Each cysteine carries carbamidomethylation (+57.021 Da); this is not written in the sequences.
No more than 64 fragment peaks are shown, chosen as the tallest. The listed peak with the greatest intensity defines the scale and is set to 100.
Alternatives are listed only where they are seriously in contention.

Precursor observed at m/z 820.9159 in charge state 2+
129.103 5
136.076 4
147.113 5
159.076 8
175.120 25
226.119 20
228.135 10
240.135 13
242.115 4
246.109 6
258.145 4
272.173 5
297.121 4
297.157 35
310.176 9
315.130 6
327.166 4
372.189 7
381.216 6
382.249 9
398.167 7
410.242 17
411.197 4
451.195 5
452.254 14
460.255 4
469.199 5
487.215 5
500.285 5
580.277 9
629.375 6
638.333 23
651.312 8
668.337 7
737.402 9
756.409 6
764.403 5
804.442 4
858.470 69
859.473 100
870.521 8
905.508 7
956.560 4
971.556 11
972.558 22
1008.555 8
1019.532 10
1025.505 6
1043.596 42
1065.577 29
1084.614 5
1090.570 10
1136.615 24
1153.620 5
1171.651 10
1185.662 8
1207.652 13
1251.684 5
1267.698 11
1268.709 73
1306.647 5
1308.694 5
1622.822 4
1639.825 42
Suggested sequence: TGSSTAAGGTLVWAAYK
P(correct): 99%
Modified residues: none
Chemical formula: C73H113N19O24
Calculated mass: 1639.8206 Da
Explained intensity: 21%
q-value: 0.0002
From protein: D-alanyl-D-alanine carboxypeptidase DacF (dacF, A0ABY3Z4N3)
Location: 785-801
Taxon: Streptomyces rimosus
Neutral mass: 1639.817 Da
Interpreted peaks: y1 = 147.113, y2 = 310.176, y3 = 381.216, y4 = 452.254, y5 = 638.333, y6 = 737.402, y9 = 1008.555, y10 = 1065.577, y11 = 1136.615, y12 = 1207.652, y13 = 1308.694, b2 = 159.076, b3 = 246.109, y1-H2O = 129.103, b4-H2O = 315.130, b6-H2O = 487.215, internal-TLVW = 500.285, imm(Y) = 136.076

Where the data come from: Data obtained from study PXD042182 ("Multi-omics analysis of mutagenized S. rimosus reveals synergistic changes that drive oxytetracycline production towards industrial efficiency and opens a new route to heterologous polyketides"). Sampled organism(s): Streptomyces rimosus subsp. rimosus. Glass-bead lysis in ammonium bicarbonate, trifluoroethanol, DTT/iodoacetamide, trypsin digestion, SepPak cleanup; nanoLC C18 67 min gradient on Q Exactive Plus, data-dependent top 10 HCD; MaxQuant label-free quantification. Experimental condition: material: cells. Proteins were proteolysed with trypsin. The software merged each recognised isotope cluster into one peak at charge 1.